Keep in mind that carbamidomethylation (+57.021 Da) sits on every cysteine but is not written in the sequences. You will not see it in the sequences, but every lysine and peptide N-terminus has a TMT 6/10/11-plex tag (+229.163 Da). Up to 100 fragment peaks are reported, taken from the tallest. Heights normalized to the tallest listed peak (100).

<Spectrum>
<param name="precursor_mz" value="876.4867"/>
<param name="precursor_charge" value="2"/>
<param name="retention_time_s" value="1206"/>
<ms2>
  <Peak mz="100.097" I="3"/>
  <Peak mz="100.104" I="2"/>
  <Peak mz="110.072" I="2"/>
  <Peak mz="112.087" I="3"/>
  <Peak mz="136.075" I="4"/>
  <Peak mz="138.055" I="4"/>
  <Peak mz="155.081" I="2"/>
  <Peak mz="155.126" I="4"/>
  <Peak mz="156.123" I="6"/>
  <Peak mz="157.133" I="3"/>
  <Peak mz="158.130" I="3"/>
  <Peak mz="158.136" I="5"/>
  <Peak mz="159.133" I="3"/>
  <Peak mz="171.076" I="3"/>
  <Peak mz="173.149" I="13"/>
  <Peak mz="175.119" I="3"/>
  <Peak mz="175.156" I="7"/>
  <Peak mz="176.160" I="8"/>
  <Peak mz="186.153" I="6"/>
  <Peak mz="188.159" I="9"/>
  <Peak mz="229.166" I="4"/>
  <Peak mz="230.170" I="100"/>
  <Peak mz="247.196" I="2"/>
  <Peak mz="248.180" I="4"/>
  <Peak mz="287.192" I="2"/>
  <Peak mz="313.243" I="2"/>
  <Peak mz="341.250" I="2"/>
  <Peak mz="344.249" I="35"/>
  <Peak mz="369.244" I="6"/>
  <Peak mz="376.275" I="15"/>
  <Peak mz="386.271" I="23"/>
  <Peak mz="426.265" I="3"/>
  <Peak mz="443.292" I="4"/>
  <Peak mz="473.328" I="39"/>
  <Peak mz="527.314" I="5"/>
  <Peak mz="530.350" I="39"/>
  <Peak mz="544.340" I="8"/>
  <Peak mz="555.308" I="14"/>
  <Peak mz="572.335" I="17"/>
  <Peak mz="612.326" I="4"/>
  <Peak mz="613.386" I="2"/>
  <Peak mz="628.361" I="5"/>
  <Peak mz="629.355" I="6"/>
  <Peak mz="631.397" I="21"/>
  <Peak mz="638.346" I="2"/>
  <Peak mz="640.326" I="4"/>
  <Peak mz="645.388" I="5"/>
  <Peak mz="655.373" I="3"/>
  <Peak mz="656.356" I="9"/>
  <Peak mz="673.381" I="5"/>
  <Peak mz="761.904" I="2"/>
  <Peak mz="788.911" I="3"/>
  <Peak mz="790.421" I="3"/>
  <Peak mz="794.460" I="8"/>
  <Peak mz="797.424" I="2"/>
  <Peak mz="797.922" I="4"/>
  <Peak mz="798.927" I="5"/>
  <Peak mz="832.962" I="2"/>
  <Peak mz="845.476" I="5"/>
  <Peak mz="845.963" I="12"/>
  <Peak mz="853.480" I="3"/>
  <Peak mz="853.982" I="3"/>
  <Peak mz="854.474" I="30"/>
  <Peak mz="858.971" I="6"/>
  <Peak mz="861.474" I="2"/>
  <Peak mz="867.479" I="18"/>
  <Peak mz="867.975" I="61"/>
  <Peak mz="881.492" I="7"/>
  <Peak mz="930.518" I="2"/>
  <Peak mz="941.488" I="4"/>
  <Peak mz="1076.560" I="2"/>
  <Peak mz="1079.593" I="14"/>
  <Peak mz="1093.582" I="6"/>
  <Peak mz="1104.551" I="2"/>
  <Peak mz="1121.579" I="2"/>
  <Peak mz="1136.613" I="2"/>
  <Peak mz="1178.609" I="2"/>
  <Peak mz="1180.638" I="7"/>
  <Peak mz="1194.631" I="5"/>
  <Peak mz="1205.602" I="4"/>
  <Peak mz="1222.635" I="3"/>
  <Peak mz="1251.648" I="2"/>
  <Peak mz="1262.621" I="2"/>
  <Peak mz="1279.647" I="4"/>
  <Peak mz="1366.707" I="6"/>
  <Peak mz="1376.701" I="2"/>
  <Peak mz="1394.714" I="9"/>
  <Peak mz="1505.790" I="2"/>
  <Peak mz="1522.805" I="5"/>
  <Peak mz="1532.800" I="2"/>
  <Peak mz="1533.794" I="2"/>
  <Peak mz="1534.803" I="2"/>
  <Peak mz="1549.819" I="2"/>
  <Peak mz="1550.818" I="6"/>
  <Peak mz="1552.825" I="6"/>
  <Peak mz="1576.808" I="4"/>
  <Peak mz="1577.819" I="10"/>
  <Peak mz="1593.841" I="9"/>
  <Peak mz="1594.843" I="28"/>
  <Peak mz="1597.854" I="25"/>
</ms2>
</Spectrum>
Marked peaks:
y1: 376.275
y2: 473.328
y3: 530.350
y4: 631.397
y5: 794.460
y6: 881.492
y8: 1079.593
y9: 1180.638
y11: 1366.707
b1: 386.271
b2: 443.292
b3: 572.335
b4: 673.381
b8: 1121.579
b9: 1222.635
b10: 1279.647
b10++: 640.326
b11: 1376.701
y4-H2O: 613.386
b2-NH3: 426.265
b3-NH3: 555.308
b4-H2O: 655.373
b4-NH3: 656.356
b6-H2O: 853.480
b7-NH3: 941.488
b8-NH3: 1104.551
b9-NH3: 1205.602
b10-NH3: 1262.621
a3: 544.340
a4: 645.388
a8: 1093.582
a9: 1194.631
a10: 1251.648
p-H2O++: 867.479
p-NH3++: 867.975
internal GP: 155.081
R-NH3 immonium: 112.087
Y immonium: 136.075
whole tag: 230.170
Possible sequences:
#1 RGETPTSYTGPK [99%]
Chemical formula: C71[13C]8H128N18[15N]2O24
Calculated mass: 1750.9619 Da
Precursor mass error: -1.8 ppm
Explained intensity: 57%
From protein: MAM domain-containing protein 2 (MAMDC2, Q7Z304)
Protein positions: 532-543
Measured neutral mass: 1750.959 Da
Stretches of unproven order: P5-T6

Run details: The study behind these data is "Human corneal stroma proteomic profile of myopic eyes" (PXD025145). The sample comes from Homo sapiens. Sample details: run type: fraction series; material: corneal stroma tissue (surgical lenticule); clinical group: myopia; tmt channels: low myopia (3 pools) and high myopia (3 pools); fraction: fraction 8. The digestion used trypsin. Mass spectrometer Q Exactive, fragmentation HCD.